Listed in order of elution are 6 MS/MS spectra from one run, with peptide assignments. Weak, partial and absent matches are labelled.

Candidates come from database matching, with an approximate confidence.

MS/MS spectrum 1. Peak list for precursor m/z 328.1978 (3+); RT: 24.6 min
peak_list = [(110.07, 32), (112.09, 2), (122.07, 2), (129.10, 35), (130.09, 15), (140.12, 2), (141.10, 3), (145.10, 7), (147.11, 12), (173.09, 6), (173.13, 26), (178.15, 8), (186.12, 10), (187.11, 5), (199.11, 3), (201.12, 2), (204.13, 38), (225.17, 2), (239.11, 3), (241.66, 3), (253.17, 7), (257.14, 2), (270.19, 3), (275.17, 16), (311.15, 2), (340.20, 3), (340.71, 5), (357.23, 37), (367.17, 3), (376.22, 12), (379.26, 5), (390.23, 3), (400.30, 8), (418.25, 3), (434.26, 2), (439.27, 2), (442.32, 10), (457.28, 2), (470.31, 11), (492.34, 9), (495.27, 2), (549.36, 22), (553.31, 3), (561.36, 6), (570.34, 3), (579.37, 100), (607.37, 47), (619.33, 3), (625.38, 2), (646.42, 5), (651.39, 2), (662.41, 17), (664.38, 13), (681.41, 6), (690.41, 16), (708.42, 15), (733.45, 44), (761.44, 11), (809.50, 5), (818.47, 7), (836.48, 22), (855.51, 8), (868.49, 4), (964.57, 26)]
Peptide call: RLHLSTQK
Confidence: 0.85
Other contenders: nothing close
Chemical formula: C42H75N15O12 | Order not shown by the fragments: R1-L2, H3-S5
Fragment assignments: 110.07 = imm(H); 112.09 = imm(R-17); 129.10 = y1-18; 130.09 = y1-17; 147.11 = y1; 253.17 = b2-17; 270.19 = b2; 275.17 = y2; 376.22 = y3; 379.26 = a3; 390.23 = b3-17; 579.37 = a5; 607.37 = b5; 690.41 = b6-18; 708.42 = b6; 818.47 = b7-18; 836.48 = b7

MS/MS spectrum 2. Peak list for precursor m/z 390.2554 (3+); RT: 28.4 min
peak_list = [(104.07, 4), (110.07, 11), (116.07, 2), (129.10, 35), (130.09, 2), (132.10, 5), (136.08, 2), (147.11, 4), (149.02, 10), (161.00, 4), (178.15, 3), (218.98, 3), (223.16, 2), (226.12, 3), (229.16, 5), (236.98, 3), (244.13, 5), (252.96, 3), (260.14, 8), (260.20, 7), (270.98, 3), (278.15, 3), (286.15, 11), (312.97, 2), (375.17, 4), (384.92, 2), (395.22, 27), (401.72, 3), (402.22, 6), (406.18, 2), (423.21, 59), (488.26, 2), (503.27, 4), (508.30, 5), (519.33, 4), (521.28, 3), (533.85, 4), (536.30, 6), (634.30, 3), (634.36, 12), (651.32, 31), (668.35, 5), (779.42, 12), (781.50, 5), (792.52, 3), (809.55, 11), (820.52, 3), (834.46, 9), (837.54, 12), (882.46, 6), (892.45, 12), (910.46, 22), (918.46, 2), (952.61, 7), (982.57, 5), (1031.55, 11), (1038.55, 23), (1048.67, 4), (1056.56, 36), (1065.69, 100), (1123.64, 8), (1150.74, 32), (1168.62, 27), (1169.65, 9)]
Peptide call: not identified
Several fragments fit a peptide of similar m/z: REHIDKMKI (3+), giving 132.10 = y1; 260.20 = y2; 286.15 = b2; 423.21 = b3; 519.33 = y4; 536.30 = b4; 634.36 = y5; 651.32 = b5; 779.42 = b6; 910.46 = b7; 1038.55 = b8

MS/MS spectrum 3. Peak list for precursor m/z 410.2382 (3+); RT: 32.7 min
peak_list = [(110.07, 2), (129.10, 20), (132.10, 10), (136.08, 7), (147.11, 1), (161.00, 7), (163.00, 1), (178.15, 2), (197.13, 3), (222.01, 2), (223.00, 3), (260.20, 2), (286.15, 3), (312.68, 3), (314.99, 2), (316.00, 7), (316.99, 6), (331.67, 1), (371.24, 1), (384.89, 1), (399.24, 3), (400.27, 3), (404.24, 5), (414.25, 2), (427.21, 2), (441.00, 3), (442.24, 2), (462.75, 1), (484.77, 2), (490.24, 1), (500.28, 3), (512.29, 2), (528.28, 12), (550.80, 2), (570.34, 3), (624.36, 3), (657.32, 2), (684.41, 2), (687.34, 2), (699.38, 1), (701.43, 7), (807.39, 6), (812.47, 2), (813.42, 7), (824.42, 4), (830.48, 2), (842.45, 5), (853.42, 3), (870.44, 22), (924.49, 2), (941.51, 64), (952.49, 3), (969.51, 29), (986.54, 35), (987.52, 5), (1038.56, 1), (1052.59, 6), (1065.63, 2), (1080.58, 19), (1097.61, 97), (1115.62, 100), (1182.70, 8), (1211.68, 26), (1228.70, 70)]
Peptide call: REKRELEGVI
Confidence: 0.90
Other contenders: nothing close
Chemical formula: C52H93N17O17 | Order not shown by the fragments: R1-E2, G8-V9
Fragment assignments: 132.10 = y1; 286.15 = b2; 399.24 = y7-18^2; 404.24 = prec-18^3; 414.25 = b3; 462.75 = b7-17^2; 528.28 = int. RELE; 570.34 = b4; 699.38 = b5; 812.47 = b6; 924.49 = b7-17; 941.51 = b7; 1080.58 = b9-17; 1097.61 = b9; 1228.70 = prec

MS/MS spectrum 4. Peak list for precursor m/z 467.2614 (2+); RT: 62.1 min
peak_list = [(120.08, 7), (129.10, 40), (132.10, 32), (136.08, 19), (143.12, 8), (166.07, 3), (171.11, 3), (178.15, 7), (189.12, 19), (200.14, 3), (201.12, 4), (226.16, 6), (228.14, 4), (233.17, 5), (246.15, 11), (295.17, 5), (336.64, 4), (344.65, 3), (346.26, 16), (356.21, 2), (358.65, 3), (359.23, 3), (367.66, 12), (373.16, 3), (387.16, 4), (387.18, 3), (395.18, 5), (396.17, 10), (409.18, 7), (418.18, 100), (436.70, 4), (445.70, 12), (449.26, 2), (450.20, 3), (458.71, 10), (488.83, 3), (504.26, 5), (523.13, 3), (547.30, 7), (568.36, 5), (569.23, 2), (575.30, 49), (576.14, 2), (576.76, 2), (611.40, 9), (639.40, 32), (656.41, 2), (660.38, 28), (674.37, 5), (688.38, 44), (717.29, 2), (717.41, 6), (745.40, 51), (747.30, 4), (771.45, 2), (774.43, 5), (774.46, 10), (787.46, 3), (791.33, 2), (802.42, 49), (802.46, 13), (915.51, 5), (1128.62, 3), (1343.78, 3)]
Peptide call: REAFALGGL
Confidence: 0.95
Other contenders: nothing close
Chemical formula: C42H68N12O12 | Order not shown by the fragments: R1-F4
Fragment assignments: 120.08 = imm(F); 132.10 = y1; 171.11 = y2-18; 189.12 = y2; 228.14 = y3-18; 246.15 = y3; 359.23 = y4; 504.26 = b4; 547.30 = a5; 575.30 = b5; 660.38 = a6; 688.38 = b6; 717.41 = a7; 745.40 = b7; 774.43 = a8; 802.42 = b8

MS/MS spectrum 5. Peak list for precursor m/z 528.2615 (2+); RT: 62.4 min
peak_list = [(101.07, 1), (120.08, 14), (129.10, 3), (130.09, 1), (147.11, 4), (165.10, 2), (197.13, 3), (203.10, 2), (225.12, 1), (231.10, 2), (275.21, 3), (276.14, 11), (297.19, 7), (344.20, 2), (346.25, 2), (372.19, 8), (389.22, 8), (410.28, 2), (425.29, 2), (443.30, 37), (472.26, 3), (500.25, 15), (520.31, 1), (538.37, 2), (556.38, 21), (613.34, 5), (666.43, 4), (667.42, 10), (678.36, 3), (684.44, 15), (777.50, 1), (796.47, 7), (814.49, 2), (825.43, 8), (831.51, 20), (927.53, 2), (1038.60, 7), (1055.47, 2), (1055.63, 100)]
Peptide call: unidentified

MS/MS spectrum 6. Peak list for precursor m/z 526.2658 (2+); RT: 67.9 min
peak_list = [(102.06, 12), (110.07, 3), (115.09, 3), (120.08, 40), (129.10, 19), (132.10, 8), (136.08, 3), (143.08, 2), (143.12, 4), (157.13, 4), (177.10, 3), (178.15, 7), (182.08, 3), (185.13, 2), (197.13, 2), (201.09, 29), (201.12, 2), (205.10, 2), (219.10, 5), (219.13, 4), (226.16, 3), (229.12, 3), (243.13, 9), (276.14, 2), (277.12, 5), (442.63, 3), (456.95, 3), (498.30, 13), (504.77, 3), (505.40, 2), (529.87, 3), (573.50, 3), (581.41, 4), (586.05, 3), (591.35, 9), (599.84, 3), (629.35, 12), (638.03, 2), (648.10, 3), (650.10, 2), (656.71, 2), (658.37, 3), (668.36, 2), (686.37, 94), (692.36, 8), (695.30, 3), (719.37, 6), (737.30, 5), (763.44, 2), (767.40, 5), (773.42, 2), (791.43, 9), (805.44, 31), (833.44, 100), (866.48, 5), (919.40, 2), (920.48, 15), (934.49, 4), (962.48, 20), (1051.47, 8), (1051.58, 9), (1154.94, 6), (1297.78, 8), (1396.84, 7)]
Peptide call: RLLDMGFEA
Confidence: 0.90
Other contenders: nothing close
Chemical formula: C46H74N12O14S | Order not shown by the fragments: R1-D4
Fragment assignments: 102.06 = imm(E); 120.08 = imm(F); 177.10 = int. GF-28; 201.09 = y2-18; 201.12 = int. LD-28; 205.10 = int. GF; 219.10 = y2; 229.12 = int. LD; 277.12 = int. FE; 498.30 = b4; 629.35 = b5; 658.37 = a6; 668.36 = b6-18; 686.37 = b6; 805.44 = a7; 833.44 = b7; 934.49 = a8; 962.48 = b8

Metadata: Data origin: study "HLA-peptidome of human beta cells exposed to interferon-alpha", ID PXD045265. Sample from Homo sapiens. Immunopeptidomics of the human ECN90 beta-cell line, resting or exposed to interferon-alpha, to see how the cytokine changes the HLA class I peptide repertoire. Only interferon-alpha-treated runs are present in this subset, with biological replicates split into odd and even HPLC fractions. The sample: strain: ECN90 beta-cell line; material: pancreatic beta cells; treatment: interferon-alpha; fraction: odd HPLC fractions pool. A protease was not used on the sample before the peptides were measured. What were the spectra measured on? Q Exactive HF.